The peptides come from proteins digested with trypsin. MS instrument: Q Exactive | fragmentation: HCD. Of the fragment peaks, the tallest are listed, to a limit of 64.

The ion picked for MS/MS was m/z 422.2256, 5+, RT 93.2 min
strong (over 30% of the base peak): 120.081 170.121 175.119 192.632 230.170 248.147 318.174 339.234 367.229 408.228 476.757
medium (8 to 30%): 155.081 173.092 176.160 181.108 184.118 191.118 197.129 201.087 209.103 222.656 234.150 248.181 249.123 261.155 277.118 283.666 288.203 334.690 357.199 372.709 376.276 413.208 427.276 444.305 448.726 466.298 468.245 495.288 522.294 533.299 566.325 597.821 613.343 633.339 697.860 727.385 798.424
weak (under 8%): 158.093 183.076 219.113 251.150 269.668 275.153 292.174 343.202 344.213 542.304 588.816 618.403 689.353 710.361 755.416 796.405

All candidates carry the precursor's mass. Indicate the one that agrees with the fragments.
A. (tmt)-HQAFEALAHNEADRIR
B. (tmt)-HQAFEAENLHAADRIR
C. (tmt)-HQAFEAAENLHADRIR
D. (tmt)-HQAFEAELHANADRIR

D, (tmt)-HQAFEAELHANADRIR. b and y ions matched in the spectrum: 14 for A, 15 for B, 14 for C and 19 for D.

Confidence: 0.99
Peak labels:
120.081 F immonium
158.093 y1-NH3
173.092 int EA-CO
175.119 y1
181.108 int HA-CO
183.076 int EA-H2O
184.118 b1++
191.118 int AF-CO
201.087 int EA
209.103 int HA
219.113 int AF
222.656 y3++
230.170 whole tag
248.147 b2++
249.123 int FE-CO
251.150 int LH
275.153 b3-NH3++
277.118 int FE
283.666 b3++
288.203 y2
318.174 y8+++
339.234 a1
357.199 b4++
367.229 b1
372.709 y6++
408.228 y7++
413.208 b5-NH3++
427.276 y3-NH3
444.305 y3
448.726 b6-NH3++
468.245 y8-NH3++
476.757 y8++
495.288 b2
533.299 y9++
542.304 y4-NH3
566.325 b3
588.816 y10-H2O++
597.821 y10++
613.343 y5-NH3
633.339 y11++
689.353 y12-NH3++
697.860 y12++
727.385 y6-NH3
798.424 y7-NH3